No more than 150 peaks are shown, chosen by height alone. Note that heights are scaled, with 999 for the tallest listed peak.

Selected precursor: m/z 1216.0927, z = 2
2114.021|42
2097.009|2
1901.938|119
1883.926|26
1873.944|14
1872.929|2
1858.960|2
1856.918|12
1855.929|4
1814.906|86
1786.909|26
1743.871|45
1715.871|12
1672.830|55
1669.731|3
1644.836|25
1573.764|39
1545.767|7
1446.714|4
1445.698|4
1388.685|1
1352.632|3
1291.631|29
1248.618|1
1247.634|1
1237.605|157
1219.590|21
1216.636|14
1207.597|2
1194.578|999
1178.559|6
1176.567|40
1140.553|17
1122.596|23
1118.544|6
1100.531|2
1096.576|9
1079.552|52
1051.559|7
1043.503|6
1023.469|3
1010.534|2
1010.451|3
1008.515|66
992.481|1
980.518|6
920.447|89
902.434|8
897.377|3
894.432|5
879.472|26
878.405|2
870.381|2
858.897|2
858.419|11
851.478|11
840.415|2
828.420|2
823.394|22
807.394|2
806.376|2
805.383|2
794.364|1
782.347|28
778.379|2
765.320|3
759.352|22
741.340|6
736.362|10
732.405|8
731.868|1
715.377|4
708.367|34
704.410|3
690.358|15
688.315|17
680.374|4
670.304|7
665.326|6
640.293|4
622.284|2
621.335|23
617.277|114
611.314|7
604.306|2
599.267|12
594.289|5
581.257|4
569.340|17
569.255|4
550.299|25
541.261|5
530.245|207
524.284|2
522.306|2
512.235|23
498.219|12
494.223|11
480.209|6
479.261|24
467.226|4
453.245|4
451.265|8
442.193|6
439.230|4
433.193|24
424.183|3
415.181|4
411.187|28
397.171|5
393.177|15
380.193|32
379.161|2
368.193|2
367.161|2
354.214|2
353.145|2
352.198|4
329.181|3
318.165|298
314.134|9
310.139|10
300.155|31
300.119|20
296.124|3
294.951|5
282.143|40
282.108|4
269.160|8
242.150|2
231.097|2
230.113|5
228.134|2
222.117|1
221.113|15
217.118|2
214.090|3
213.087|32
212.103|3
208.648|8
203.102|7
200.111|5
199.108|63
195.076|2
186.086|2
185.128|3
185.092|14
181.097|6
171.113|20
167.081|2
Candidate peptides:
* ALLDRYFEADPPGQVAASPDPTT 0.99
Modifications: none; Calculated monoisotopic mass: 2430.1703 Da; Precursor error: +0.2 ppm; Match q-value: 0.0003; Organism: Homo sapiens
What each peak is: internal-SP-H2O (167.081), internal-VA (171.113), internal-PT-H2O (181.097), internal-SP (185.092), b2+ (185.128), internal-GQ (186.086), internal-PT (199.108), internal-PT isotope (200.111), y2-H2O+ (203.102), internal-AAS-H2O (212.103), internal-DP (213.087), internal-DP isotope (214.090), y2+ (221.113), y2+ isotope (222.117), internal-QV (228.134), internal-AAS (230.113), internal-VAA (242.150), internal-SPD-H2O (282.108), internal-DPT-H2O (296.124), internal-SPD (300.119), y3-H2O+ (300.155), internal-DPP (310.139), internal-DPT (314.134), y3+ (318.165), internal-VAAS (329.181), internal-DPPG (367.161), internal-PPGQ (380.193), internal-SPDP (397.171), internal-PDPT (411.187), y4-H2O+ (415.181), y4+ (433.193), internal-PGQVA (453.245), internal-PPGQV (479.261), y5-H2O+ (512.235), internal-PGQVAA (524.284), y5+ (530.245), internal-PPGQVA (550.299), b5+ (569.340), y6-H2O+ (599.267), y6+ (617.277), y7-H2O+ (670.304), y7+ (688.315), a6+ (704.410), b6-NH3+ (715.377), b6+ (732.405), y8-H2O+ (741.340), y8+ (759.352), b14-H2O++ (778.379), y9-H2O+ (840.415), a7+ (851.478), y9+ (858.419), b7+ (879.472), a8+ (980.518), b8+ (1008.515), y11+ (1043.503), a9+ (1051.559), b9+ (1079.552), y12+ (1140.553), b10-H2O+ (1176.567), b10+ (1194.578), y13-H2O+ (1219.590), y13+ (1237.605), b11+ (1291.631), y14+ (1352.632), b12+ (1388.685), b13+ (1445.698), a14+ (1545.767), b14+ (1573.764), a15+ (1644.836), b15+ (1672.830), a16+ (1715.871), b16+ (1743.871), a17+ (1786.909), b17+ (1814.906), a18+ (1873.944), b18-H2O+ (1883.926), b18+ (1901.938), b20-NH3+ (2097.009), b20+ (2114.021)

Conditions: Biological source: Homo sapiens. The sample: strain: HEK 293T cells (expression host); material: purified recombinant Sgk3 protein; extract: GluC digest. The sample was digested using Glu-C. Note that the instrument was Q Exactive. Note that fragments of known charge are reported as if singly charged.